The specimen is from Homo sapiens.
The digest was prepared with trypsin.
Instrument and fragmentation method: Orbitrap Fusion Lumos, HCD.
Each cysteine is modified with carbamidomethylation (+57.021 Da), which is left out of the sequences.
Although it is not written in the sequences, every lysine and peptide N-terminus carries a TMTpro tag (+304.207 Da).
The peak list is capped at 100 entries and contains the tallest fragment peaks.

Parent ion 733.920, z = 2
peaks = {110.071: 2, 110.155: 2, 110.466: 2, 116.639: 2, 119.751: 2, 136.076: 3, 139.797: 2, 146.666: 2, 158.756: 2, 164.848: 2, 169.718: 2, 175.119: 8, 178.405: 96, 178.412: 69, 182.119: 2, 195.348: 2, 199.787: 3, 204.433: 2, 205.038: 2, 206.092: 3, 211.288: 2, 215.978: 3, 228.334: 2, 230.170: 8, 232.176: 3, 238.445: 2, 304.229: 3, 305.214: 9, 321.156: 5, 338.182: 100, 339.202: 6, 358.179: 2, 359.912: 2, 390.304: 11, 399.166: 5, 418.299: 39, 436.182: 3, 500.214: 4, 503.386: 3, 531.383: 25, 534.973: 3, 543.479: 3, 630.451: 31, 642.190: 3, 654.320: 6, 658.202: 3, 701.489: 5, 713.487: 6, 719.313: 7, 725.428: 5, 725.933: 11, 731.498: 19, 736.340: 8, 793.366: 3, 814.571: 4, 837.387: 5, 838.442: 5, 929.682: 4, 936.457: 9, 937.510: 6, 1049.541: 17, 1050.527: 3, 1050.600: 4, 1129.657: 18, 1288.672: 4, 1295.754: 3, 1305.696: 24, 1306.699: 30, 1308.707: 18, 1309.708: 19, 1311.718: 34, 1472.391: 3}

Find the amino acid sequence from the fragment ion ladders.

The precursor, m/z 733.920 with charge state 2+, has neutral mass 1465.825 Da.

y ions in order from the C-terminus, measured from water plus a proton (19.018):
y1 175.119: +156.101 = R
y2 338.182: +163.063 = Y
y? 736.340: +398.158 = residues left unassigned
y? 837.387: +101.047 = T
y? 936.457: +99.070 = V
y? 1049.541: +113.084 = L/I
Taking the last y ion from MH+ leaves 417.29 = L/I with the terminal +304.21

b ladder from the N-terminus, baseline proton = 1.007:
b1 418.299: +417.292 = L/I with the terminal +304.21
b2 531.383: +113.084 = L/I
b3 630.451: +99.068 = V
b4 731.498: +101.047 = T
b? 1129.657: +398.159 = residues left unassigned
MH+ - H2O - last b ion: 319.17 = a gap consistent with R + Y

Putting the steps together: LLVT{398.159}YR. This is not a full sequence. L = Leu or Ile.

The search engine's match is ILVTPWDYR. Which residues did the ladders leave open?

398.159: PWD, 398.159 by calculation
Peptide mass: 1465.825 Da (calculated).

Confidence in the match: 0.99
Interpreted peaks:
175.119  y1
338.182  y2
736.340  y5
837.387  y6
936.457  y7
1049.541  y8
418.299  b1
531.383  b2
630.451  b3
731.498  b4
1129.657  b7
321.156  y2-NH3
436.182  y3-NH3
719.313  y5-NH3
713.487  b4-H2O
390.304  a1
503.386  a2
399.166  int. PWD
500.214  int. TPWD
136.076  imm Y
305.214  tag ion